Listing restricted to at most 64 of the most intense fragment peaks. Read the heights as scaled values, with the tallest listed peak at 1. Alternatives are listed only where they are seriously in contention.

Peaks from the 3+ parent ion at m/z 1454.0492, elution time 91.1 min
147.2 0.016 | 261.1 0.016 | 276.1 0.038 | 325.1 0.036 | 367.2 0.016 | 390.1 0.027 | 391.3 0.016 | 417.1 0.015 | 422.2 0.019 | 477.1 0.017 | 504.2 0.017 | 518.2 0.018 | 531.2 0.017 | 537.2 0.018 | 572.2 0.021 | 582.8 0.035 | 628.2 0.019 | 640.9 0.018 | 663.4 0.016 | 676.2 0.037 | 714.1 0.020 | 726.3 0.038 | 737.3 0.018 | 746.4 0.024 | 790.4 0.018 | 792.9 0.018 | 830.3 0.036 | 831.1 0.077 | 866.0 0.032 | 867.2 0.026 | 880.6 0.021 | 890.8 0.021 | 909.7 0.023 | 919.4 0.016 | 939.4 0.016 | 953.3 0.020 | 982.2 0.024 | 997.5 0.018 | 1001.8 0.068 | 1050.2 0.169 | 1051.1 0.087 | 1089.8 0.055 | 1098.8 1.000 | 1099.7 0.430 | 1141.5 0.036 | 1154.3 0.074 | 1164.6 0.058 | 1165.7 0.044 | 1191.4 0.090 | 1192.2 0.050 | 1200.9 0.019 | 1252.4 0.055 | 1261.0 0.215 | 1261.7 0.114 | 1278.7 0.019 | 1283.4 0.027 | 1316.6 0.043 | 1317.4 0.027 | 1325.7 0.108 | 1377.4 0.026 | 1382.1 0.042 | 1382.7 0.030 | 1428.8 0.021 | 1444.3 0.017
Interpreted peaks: y8+ = 880.6 | y10+ = 1164.6 | y10++ = 582.8 | y15++ = 830.3 | y16++ = 866.0 | y17++ = 909.7 | y20++ = 1050.2 | y21++ = 1098.8 | y24++ = 1261.0 | y25++ = 1325.7 | b2+ = 276.1 | b3+ = 390.1 | b11+ = 1252.4 | y11-H2O+ = 1261.7 | y10+ M+1 = 1165.7
Sequences that fit:
1) FQNSSVEDDDDVVFIEPVQPPPSSAPLVADQRPITFTSSK as its M+1 isotope	0.80
2) FQNSSVEDDDDVVFIEPVQ(deam)PPPSSAPLVADQRPITFTSSK	0.05
Source protein: Zinc finger MYM-type protein 2 (Zmym2, Q9CU65)
Protein positions: 49-88
Taxon: Mus musculus
Precursor neutral mass: 4359.126 Da (M+1 peak)

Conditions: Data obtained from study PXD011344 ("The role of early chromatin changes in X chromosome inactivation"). The sample was sourced from Mus musculus. The sample: strain: TX1072 female embryonic stem cell line or derived clone; material: embryonic stem cell nuclear extract; extract: anti-FLAG immunoprecipitation, on-bead digest. enzyme=trypsin. MS instrument: Orbitrap Fusion | fragmentation: HCD. Fragment tolerance: 0.5 m/z.